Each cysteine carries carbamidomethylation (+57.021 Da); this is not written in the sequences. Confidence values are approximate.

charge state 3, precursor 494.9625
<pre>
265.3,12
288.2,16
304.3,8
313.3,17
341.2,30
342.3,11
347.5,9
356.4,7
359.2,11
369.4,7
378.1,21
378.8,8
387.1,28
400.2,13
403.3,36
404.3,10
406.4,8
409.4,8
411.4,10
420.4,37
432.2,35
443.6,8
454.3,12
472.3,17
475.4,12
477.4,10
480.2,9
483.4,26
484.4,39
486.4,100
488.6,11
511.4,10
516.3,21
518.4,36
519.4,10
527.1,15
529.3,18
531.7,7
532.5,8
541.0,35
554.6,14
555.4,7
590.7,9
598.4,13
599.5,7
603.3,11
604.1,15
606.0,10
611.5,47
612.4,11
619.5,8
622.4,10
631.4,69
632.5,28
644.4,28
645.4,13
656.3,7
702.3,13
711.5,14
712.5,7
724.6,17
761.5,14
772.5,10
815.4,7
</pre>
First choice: LRQISIQQLVER
P(correct): 99%
Alternatives: -
Formula: C64H115N21O19 | Matched intensity: 29% | Cleavages seen: 7 of 11 | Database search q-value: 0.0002 | Species: Chlamydomonas reinhardtii | Precursor neutral mass: 1481.866 Da | Order not shown by the fragments: L1-I4, E11-R12
Assignments:
y2	304.3
b6^2+	356.4
y6^2+	387.1
y3	403.3
y3 iso1	404.3
b7^2+	420.4
y7^2+	443.6
b8^2+	484.4
b4	511.4
y4	516.3
b9^2+	541.0
b10^2+	590.7
b5	598.4
y5	644.4
y5 iso1	645.4
b6	711.5
b6 iso1	712.5
y6	772.5

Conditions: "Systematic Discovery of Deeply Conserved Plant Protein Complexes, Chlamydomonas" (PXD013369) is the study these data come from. The origin of the sample is Chlamydomonas reinhardtii. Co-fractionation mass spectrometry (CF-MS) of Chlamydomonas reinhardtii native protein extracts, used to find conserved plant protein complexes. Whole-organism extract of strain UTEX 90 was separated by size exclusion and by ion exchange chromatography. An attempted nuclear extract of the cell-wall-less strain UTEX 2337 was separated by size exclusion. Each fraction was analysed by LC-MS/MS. Experimental condition: run type: fraction series; strain: UTEX 2337 (cell wall-less); material: whole cells; extract: nuclear extract (CelLytic PN kit); method: size exclusion fractionation (BioSep-SEC-s4000), Orbitrap Fusion; fraction: 27. Proteins were proteolysed with trypsin. Fragment m/z values are accurate only to about 0.5.